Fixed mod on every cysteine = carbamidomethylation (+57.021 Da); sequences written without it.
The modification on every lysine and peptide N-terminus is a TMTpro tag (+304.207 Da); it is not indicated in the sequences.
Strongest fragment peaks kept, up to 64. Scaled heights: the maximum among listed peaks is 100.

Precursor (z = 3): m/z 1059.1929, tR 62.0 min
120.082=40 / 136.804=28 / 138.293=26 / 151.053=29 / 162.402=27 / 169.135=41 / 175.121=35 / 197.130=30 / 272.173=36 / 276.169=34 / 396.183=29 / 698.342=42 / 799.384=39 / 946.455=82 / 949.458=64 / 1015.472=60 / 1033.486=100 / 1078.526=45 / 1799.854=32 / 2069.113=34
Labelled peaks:
mz,ion
175.121,y1
276.169,y2
949.458,y9
698.342,b3
799.384,b4
946.455,b5
1033.486,b6
1015.472,b6-H2O
169.135,int PV-CO
197.130,int PV
120.082,imm F
Rank 1: DYDTFSPVAEDISLLQQASSALDETR (highly likely)
Elemental formula: C131[13C]7H216N32[15N]2O51
Monoisotopic mass: 3174.5529 Da
Intensity explained: 66%
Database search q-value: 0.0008
Organism: Mus musculus
Measured neutral mass: 3174.557 Da
Order taken from the database: D1-D3, P7-Q17, A18-E24

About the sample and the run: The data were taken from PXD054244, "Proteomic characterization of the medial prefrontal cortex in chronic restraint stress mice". The sample derives from Mus musculus. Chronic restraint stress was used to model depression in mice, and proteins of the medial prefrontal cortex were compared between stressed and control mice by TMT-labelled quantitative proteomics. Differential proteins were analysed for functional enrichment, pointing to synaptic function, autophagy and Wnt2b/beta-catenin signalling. Sample details: material: medial prefrontal cortex. Digestion of the proteins employed trypsin. The data come from Orbitrap Fusion Lumos.